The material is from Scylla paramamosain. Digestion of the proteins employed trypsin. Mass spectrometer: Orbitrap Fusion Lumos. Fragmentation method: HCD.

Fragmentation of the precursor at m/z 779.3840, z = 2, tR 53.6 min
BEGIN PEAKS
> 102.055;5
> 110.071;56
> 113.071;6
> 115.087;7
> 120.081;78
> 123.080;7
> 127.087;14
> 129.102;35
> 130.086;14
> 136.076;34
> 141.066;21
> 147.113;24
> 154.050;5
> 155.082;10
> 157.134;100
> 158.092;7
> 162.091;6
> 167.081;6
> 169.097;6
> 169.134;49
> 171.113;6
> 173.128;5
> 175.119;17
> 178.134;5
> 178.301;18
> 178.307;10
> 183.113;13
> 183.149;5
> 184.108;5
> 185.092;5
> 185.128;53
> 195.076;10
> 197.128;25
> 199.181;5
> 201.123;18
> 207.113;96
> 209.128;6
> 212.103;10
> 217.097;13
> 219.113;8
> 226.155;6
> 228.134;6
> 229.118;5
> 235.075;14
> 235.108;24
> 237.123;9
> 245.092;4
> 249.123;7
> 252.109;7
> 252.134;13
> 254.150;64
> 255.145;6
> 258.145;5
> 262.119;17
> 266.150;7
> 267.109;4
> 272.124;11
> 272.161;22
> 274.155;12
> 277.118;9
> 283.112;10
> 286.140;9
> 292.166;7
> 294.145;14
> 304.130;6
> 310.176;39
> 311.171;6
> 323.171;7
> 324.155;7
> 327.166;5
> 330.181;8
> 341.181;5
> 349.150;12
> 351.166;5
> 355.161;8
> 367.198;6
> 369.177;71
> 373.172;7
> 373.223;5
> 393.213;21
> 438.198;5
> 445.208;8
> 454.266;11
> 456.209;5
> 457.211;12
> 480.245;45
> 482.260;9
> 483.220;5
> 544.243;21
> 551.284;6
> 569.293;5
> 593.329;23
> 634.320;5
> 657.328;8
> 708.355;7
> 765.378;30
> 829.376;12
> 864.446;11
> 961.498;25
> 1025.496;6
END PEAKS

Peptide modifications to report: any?
Yes, oxidation on M12.

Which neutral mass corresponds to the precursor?
1556.753 Da, i.e. (m/z − 1.00728) × 2.

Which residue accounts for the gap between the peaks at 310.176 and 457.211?
That is a gap of 147.035, so it matches methionine (M) with oxidation (residue mass 147.035).

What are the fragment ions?
147.113 y1 +K | 310.176 y2 +Y | 457.211 y3 +M(+15.99) | 544.243 y4 +S | 657.328 y5 +I | 829.376 y7 +GD | 1025.496 y9 +PV | 185.128 b2 +AI | 272.161 b3 +S | 129.102 y1-18 | 130.086 y1-17 | 292.166 y2-18 | 393.213 y3-64 | 480.245 y4-64 | 593.329 y5-64 | 708.355 y6-64 | 765.378 y7-64 | 864.446 y8-64 | 456.209 y8-17(2+) | 961.498 y9-64 | 254.150 b3-18 | 157.134 a2 | 272.124 internal VGD | 286.140 internal GDI | 311.171 internal NPV | 349.150 internal SFN | 369.177 internal PVGD | 373.172 internal GDIS | 482.260 internal PVGDI | 569.293 internal PVGDIS | 120.081 Imm-F | 136.076 Imm-Y

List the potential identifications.
AISFNPVGDISM(+15.99)YK (0.99)

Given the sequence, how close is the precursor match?
We calculate m/z 779.3845, so the error is -0.7 ppm.